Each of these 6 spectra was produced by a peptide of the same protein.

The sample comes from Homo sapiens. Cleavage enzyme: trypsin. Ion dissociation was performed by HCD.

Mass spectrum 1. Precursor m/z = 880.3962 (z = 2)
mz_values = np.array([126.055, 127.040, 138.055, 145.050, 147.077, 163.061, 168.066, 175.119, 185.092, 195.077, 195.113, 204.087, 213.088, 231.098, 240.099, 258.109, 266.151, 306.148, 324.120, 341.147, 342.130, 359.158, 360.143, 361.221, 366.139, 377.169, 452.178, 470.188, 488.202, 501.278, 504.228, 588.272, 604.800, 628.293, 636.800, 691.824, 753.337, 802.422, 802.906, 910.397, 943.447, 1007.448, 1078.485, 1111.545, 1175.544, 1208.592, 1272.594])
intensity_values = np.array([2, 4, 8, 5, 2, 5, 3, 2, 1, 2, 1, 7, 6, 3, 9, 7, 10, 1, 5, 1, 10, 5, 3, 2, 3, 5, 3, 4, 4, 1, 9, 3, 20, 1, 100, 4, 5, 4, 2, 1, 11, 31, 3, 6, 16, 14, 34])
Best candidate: ETEQPPAPGSM(+15.99)EESVR
Probability correct: 0.99
Labelled peaks: {"175.119": "y1", "195.113": "internal-PP", "213.088": "b2-H2O", "231.098": "b2", "240.099": "internal-EQ-H2O", "258.109": "internal-EQ", "266.151": "internal-PPA", "341.147": "internal-TEQ-H2O", "342.130": "b3-H2O", "359.158": "internal-TEQ", "360.143": "b3", "361.221": "y3", "470.188": "b4-H2O", "488.202": "b4", "504.228": "y9^2", "588.272": "y11^2", "604.800": "y12-CH4SO^2", "636.800": "y12^2", "691.824": "y13-H2O^2", "753.337": "b7", "910.397": "y8", "943.447": "y9-CH4SO", "1007.448": "y9", "1078.485": "y10", "1111.545": "y11-CH4SO", "1175.544": "y11", "1208.592": "y12-CH4SO", "1272.594": "y12"}

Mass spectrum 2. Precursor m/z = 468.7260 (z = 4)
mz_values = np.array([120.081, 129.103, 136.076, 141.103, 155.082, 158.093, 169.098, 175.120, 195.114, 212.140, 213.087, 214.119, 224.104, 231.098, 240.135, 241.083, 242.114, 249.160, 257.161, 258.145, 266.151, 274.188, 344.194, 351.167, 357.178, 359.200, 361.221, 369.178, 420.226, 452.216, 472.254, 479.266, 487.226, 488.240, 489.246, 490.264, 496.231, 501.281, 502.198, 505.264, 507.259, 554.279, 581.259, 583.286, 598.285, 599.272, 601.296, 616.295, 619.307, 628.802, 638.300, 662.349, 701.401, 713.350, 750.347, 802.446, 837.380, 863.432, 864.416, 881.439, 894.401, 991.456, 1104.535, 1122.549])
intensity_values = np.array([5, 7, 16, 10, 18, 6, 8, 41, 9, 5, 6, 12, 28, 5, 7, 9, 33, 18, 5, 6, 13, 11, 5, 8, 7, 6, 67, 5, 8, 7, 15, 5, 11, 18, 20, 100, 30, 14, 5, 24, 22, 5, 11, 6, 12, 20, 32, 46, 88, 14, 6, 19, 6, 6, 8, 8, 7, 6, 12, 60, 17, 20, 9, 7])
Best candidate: KETEQPPAPGSMEESVR
Probability correct: 0.99
Labelled peaks: {"141.103": "internal-PA-CO", "155.082": "internal-PG", "158.093": "y1-NH3", "169.098": "internal-PA", "175.120": "y1", "195.114": "internal-PP", "213.087": "internal-ET-H2O", "224.104": "internal-PGS-H2O", "231.098": "internal-ET", "240.135": "b2-H2O", "242.114": "internal-PGS", "257.161": "y2-NH3", "258.145": "b2", "266.151": "internal-PPA", "274.188": "y2", "344.194": "y3-NH3", "357.178": "b6^2", "361.221": "y3", "420.226": "internal-PPAPG", "452.216": "internal-EQPP", "472.254": "y4-H2O", "487.226": "y9-H2O^2", "488.240": "b4", "490.264": "y4", "496.231": "y9^2", "502.198": "internal-PGSME", "507.259": "internal-PPAPGS", "598.285": "b5-H2O", "599.272": "b5-NH3", "601.296": "y5-H2O", "616.295": "b5", "619.307": "y5", "628.802": "y12^2", "713.350": "b6", "750.347": "y6", "837.380": "y7", "863.432": "b8-H2O", "864.416": "b8-NH3", "881.439": "b8", "894.401": "y8", "991.456": "y9", "1104.535": "b11-H2O", "1122.549": "b11"}

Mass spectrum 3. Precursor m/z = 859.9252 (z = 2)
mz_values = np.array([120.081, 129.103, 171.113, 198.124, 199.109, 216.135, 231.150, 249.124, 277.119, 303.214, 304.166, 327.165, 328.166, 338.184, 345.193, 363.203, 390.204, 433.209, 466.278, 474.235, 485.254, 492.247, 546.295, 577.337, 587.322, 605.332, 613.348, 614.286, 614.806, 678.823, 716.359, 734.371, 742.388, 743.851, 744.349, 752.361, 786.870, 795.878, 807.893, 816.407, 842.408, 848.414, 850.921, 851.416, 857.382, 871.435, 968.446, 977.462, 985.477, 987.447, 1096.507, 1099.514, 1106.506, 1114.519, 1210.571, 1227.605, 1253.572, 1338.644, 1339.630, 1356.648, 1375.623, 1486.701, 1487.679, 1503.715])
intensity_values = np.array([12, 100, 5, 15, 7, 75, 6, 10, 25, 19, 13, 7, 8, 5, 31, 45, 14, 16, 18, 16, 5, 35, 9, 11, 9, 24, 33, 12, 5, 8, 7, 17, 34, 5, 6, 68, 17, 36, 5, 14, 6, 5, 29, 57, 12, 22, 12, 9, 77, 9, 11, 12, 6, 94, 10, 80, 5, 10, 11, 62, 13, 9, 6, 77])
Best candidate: SKFELENEEFYRK
Probability correct: 0.99
Labelled peaks: {"120.081": "F immonium", "129.103": "y1-H2O", "198.124": "b2-H2O", "199.109": "b2-NH3", "216.135": "b2", "249.124": "internal-FE-CO", "277.119": "internal-FE", "303.214": "y2", "345.193": "b3-H2O", "363.203": "b3", "390.204": "internal-FEL", "466.278": "y3", "474.235": "b4-H2O", "492.247": "b4", "577.337": "a5", "587.322": "b5-H2O", "605.332": "b5", "613.348": "y4", "678.823": "y10^2", "716.359": "b6-H2O", "734.371": "b6", "742.388": "y5", "743.851": "y11-NH3^2", "744.349": "y11-NH3^2 iso1", "752.361": "y11^2", "786.870": "b12^2", "807.893": "y12-NH3^2", "816.407": "y12^2", "848.414": "b7", "850.921": "parent-H2O^2", "851.416": "parent-NH3^2", "871.435": "y6", "968.446": "y7-NH3", "977.462": "b8", "985.477": "y7", "1096.507": "y8-H2O", "1106.506": "b9", "1114.519": "y8", "1210.571": "y9-NH3", "1227.605": "y9", "1253.572": "b10", "1338.644": "y10-H2O", "1339.630": "y10-NH3", "1356.648": "y10", "1486.701": "y11-NH3", "1503.715": "y11"}

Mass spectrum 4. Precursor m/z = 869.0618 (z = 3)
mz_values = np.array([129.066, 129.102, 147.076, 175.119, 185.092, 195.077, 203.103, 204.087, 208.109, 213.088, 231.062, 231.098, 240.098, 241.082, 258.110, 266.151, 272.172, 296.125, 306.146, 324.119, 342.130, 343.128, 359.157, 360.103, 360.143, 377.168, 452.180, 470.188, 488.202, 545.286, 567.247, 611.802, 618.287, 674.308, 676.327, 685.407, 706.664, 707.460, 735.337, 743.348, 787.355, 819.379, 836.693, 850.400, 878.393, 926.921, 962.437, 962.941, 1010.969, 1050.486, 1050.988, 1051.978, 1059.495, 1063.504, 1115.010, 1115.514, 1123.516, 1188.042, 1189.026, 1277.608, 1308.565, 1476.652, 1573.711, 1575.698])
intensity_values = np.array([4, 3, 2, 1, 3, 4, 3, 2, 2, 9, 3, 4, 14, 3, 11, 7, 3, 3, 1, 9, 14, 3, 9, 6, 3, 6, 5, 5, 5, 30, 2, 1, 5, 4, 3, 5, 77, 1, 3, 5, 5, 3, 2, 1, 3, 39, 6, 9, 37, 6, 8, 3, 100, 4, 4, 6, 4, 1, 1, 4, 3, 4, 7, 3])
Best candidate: ETEQPPAPGSMEESVRGYDWSPR
Probability correct: 0.99
Labelled peaks: {"175.119": "y1", "185.092": "internal-SP", "203.103": "a2", "213.088": "b2-H2O", "231.098": "b2", "240.098": "internal-EQ-H2O", "258.110": "internal-EQ", "266.151": "internal-PPA", "272.172": "y2", "342.130": "b3-H2O", "359.157": "internal-TEQ", "360.143": "b3", "470.188": "b4-H2O", "488.202": "b4", "545.286": "y4", "567.247": "b5-H2O", "611.802": "y10^2", "676.327": "y11^2", "735.337": "b7-H2O", "850.400": "b8", "878.393": "y15^2", "926.921": "y16^2", "962.437": "y17^2", "962.941": "y17^2 iso1", "1010.969": "y18^2", "1050.486": "y19-H2O^2", "1050.988": "y19-NH3^2", "1059.495": "y19^2", "1115.010": "y20-NH3^2", "1115.514": "y20-NH3^2 iso1", "1123.516": "y20^2", "1188.042": "y21^2"}

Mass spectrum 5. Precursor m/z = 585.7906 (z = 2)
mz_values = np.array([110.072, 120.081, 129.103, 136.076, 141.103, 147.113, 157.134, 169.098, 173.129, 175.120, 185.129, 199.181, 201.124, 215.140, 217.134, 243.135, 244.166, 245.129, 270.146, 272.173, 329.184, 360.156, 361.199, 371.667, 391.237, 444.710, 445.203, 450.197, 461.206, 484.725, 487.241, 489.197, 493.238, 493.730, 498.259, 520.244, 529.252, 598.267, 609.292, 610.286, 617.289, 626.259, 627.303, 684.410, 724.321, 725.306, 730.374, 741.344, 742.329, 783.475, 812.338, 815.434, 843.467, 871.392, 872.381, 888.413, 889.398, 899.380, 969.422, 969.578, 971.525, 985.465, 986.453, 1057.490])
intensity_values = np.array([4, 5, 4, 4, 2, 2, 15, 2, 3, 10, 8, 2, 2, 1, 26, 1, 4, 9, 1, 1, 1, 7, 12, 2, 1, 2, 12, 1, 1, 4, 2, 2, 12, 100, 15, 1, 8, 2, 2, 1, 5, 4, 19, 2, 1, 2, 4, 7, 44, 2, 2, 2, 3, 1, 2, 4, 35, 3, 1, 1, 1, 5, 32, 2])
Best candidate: LAPFN(+0.98)EHWR
Probability correct: 0.99
Labelled peaks: {"110.072": "H immonium", "120.081": "F immonium", "141.103": "internal-AP-CO", "157.134": "a2", "169.098": "internal-AP", "175.120": "y1", "185.129": "b2", "217.134": "internal-PF-CO", "245.129": "internal-PF", "360.156": "internal-PFN(+0.98)", "361.199": "y2", "371.667": "y5^2", "445.203": "y6^2", "484.725": "y7-H2O^2", "489.197": "internal-PFN(+0.98)E", "493.730": "y7^2", "498.259": "y3", "520.244": "y8-H2O^2", "529.252": "y8^2", "609.292": "y4-H2O", "626.259": "internal-PFN(+0.98)EH", "627.303": "y4", "724.321": "y5-H2O", "725.306": "y5-NH3", "742.329": "y5", "812.338": "internal-PFN(+0.98)EHW", "871.392": "y6-H2O", "889.398": "y6", "969.422": "y7-NH3", "986.453": "y7", "1057.490": "y8"}

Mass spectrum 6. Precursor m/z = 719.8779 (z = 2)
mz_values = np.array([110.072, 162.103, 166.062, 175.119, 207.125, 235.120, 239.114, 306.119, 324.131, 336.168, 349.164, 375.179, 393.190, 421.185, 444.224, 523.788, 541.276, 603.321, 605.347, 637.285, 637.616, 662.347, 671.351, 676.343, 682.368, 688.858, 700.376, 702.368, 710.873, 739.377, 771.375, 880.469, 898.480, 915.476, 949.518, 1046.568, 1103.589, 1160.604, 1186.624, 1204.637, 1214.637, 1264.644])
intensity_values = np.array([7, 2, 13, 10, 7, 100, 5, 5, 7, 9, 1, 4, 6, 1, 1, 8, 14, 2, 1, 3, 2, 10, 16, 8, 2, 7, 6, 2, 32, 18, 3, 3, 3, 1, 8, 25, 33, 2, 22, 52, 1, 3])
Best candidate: PHTGPPLPTPGPDR
Probability correct: 0.99
Labelled peaks: {"110.072": "H immonium", "175.119": "y1", "207.125": "a2", "235.120": "b2", "239.114": "internal-HT", "336.168": "b3", "375.179": "b4-H2O", "393.190": "b4", "444.224": "y4", "523.788": "y10^2", "541.276": "y5", "662.347": "y13-H2O^2", "671.351": "y13^2", "682.368": "b7-H2O", "700.376": "b7", "710.873": "parent-H2O^2", "739.377": "y7", "880.469": "b9-H2O", "898.480": "b9", "949.518": "y9", "1046.568": "y10", "1103.589": "y11", "1186.624": "y12-H2O", "1204.637": "y12", "1264.644": "b13"}

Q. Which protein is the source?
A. Carbohydrate sulfotransferase 12 (CHST12, Q9NRB3).

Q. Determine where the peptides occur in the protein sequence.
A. PHTGPPLPTPGPDR (43-56), KETEQPPAPGSMEESVR (86-102), ETEQPPAPGSMEESVR (87-102), ETEQPPAPGSMEESVRGYDWSPR (87-109), SKFELENEEFYRK (257-269), LAPFNEHWR (315-323).

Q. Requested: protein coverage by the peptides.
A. 14% of the protein: 60 of 414 residues.